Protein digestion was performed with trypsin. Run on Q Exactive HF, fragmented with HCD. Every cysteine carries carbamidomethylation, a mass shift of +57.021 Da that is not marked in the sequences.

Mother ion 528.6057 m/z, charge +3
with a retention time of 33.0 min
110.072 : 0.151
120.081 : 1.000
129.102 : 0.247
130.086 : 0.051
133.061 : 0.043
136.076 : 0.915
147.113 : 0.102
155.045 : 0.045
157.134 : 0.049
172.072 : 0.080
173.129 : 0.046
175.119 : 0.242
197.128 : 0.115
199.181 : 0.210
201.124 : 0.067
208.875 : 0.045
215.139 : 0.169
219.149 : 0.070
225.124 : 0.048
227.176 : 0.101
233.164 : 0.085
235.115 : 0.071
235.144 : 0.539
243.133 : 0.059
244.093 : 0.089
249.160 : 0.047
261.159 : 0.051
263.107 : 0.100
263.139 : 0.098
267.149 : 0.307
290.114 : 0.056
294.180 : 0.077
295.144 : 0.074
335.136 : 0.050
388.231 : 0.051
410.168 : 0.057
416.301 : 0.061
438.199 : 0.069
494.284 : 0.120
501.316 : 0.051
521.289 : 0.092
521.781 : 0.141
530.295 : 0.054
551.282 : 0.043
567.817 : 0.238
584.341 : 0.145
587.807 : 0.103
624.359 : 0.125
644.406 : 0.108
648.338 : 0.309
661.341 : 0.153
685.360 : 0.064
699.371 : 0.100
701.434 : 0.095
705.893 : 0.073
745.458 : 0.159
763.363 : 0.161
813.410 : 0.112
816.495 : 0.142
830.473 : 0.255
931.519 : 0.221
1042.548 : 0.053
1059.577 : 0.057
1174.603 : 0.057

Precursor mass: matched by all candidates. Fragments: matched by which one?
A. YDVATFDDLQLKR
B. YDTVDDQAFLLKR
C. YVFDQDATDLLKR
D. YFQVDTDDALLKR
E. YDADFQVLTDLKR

C fits best. Number of matched b and y ions: 2 for A, 2 for B, 12 for C, 4 for D and 3 for E.

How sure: 99%
Matched peaks: Imm-F 120.081 | Imm-Y 136.076 | a2 235.144 | y1 175.119 | y8 931.519 | internal LL-CO 199.181 | y6 745.458 | y11(2+) 661.341 | y7 816.495 | y9-NH3(2+) 521.781 | y5 644.406 | y10(2+) 587.807 | internal LL 227.176 | b2 263.139 | y9-H2O(2+) 521.289 | internal DQ 244.093 | y3 416.301 | y9 1059.577 | y10 1174.603 | y9(2+) 530.295 | y9-NH3 1042.548